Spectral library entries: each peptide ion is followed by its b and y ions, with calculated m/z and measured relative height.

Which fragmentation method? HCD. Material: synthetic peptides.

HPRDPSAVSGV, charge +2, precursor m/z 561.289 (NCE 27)
118.086  15 <y(1)>; 175.108  28 <y(2)>; 235.119  10 <b(2)>; 262.140  48 <y(3)>; 345.670  5 <b(6)++>; 361.208  6 <y(4)>
381.188  40 <b(7)++>; 430.722  100 <b(8)++>; 474.238  76 <b(9)++>; 492.759  14 <y(10)++>; 502.749  50 <b(10)++>; 506.247  23 <b(4)>
616.330  12 <y(7)>; 690.332  4 <b(6)>; 731.357  2 <y(8)>; 761.369  48 <b(7)>; 860.437  80 <b(8)>; 887.458  8 <y(9)>
947.469  12 <b(9)>; 984.511  72 <y(10)>; 1004.491  11 <b(10)>

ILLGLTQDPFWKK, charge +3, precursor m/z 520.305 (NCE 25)
147.113  3 <y(1)>; 227.175  25 <b(2)>; 275.208  1 <y(2)>; 340.259  2 <b(3)>; 353.208  4 <y(5)++>; 397.281  3 <b(4)>
525.274  5 <y(8)++>; 581.816  3 <y(9)++>; 610.327  27 <y(10)++>; 666.869  100 <y(11)++>; 705.408  8 <y(5)>; 723.411  22 <y(12)++>
820.435  2 <y(6)>; 948.494  2 <y(7)>; 1049.542  2 <y(8)>

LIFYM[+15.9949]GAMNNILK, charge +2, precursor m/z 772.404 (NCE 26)
147.113  23 <y(1)>; 227.175  77 <b(2)>; 260.197  29 <y(2)>; 373.281  8 <y(3)>; 374.244  39 <b(3)>; 487.324  12 <y(4)>
504.254  35 <y(9)++>; 537.307  10 <b(4)>; 585.786  57 <y(10)++>; 601.367  12 <y(5)>; 659.320  94 <y(11)++>; 684.343  7 <b(5)>
715.862  14 <y(12)++>; 732.407  37 <y(6)>; 803.444  10 <y(7)>; 860.466  100 <y(8)>; 1007.501  81 <y(9)>; 1170.565  60 <y(10)>
1317.633  59 <y(11)>

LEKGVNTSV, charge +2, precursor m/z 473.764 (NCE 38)
118.086  91 <y(1)>; 205.118  100 <y(2)>; 243.134  42 <b(2)>; 306.166  5 <y(3)>; 321.184  2 <b(6)++>; 371.229  9 <b(3)>
371.708  2 <b(7)++>; 428.250  25 <b(4)>; 527.319  29 <b(5)>; 641.362  24 <b(6)>; 704.394  21 <y(7)>; 742.409  11 <b(7)>
829.441  3 <b(8)>; 833.436  5 <y(8)>

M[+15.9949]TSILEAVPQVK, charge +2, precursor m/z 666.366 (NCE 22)
147.113  7 <y(1)>; 246.181  3 <y(2)>; 249.090  40 <b(2)>; 336.122  7 <b(3)>; 374.240  1 <y(3)>; 442.266  1 <y(8)++>
449.206  18 <b(4)>; 471.293  100 <y(4)>; 542.324  1 <y(10)++>; 562.291  16 <b(5)>; 570.361  19 <y(5)>; 641.398  27 <y(6)>
691.333  8 <b(6)>; 762.370  11 <b(7)>; 770.441  43 <y(7)>; 861.439  27 <b(8)>; 883.525  58 <y(8)>; 996.609  16 <y(9)>
1083.641  23 <y(10)>; 1086.550  1 <b(10)>; 1184.688  3 <y(11)>; 1185.618  4 <b(11)>